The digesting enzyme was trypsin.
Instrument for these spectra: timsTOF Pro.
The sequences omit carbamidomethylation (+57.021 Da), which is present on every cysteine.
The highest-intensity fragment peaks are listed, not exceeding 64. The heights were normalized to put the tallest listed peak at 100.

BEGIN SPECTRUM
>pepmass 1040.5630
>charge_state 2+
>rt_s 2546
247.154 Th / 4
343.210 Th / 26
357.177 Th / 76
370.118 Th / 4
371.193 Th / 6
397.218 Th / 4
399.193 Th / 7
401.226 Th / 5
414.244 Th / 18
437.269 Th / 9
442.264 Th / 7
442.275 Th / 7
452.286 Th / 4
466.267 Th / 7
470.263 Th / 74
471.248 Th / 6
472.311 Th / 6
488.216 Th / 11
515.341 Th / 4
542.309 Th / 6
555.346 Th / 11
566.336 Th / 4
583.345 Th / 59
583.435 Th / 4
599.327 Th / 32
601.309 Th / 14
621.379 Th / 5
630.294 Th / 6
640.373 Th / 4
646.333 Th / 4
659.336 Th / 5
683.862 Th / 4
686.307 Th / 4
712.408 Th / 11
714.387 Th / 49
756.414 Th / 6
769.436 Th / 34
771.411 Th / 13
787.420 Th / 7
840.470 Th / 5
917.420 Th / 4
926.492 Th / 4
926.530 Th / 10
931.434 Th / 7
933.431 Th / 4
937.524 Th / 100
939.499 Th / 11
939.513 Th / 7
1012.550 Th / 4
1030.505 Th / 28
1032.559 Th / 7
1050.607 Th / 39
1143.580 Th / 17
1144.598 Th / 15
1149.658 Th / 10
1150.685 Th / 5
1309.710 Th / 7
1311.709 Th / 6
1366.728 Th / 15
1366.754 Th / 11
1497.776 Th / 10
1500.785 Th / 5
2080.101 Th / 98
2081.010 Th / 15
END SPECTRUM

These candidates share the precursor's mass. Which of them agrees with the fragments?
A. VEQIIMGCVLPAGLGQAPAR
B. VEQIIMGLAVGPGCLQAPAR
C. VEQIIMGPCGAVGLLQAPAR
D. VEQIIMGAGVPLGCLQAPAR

Chosen: A (VEQIIMGCVLPAGLGQAPAR).

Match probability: 99%
Fragment matches: 343.21 -> y3; 357.18 -> b3; 371.19 -> int EQI; 397.22 -> y4-NH3; 414.24 -> y4; 442.26 -> a4; 470.26 -> b4; 542.31 -> y5; 583.35 -> b5; 599.33 -> y6; 683.86 -> y14 2+; 712.41 -> y7; 714.39 -> b6; 769.44 -> y8; 771.41 -> b7; 840.47 -> y9; 926.49 -> y18 2+; 931.43 -> b8; 937.52 -> y10; 1030.51 -> b9; 1050.61 -> y11; 1143.58 -> b10; 1149.66 -> y12; 1309.71 -> y13; 1366.73 -> y14; 1497.78 -> y15; 2080.10 -> precursor